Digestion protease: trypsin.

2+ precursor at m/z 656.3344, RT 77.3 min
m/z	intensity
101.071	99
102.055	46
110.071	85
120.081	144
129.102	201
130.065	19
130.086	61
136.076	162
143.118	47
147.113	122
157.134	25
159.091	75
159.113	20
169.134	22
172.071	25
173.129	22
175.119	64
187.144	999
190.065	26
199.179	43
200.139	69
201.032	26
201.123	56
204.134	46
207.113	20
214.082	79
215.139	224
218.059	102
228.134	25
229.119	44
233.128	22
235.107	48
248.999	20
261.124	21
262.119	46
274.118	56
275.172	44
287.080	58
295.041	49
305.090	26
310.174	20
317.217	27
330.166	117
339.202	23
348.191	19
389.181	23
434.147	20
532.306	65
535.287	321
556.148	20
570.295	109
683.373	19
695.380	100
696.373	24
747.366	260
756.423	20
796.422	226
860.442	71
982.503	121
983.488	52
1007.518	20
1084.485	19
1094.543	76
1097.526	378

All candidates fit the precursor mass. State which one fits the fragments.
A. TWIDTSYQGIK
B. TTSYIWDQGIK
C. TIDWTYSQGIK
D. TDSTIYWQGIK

Answer: C (TIDWTYSQGIK). Per candidate, the matched b and y ions number 5 for A, 2 for B, 10 for C and 2 for D.

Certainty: very strong, 99%
Labelled peaks:
imm. Q 101.071
y1-H2O+ 129.102
y1-NH3+ 130.086
imm. Y 136.076
y1+ 147.113
imm. W 159.091
a2+ 187.144
ID-CO internal 201.123
b2+ 215.139
ID internal 229.119
y3+ 317.217
b3+ 330.166
y6++ 348.191
y5+ 532.306
y6+ 695.380
y7+ 796.422
y8+ 982.503
y9+ 1097.526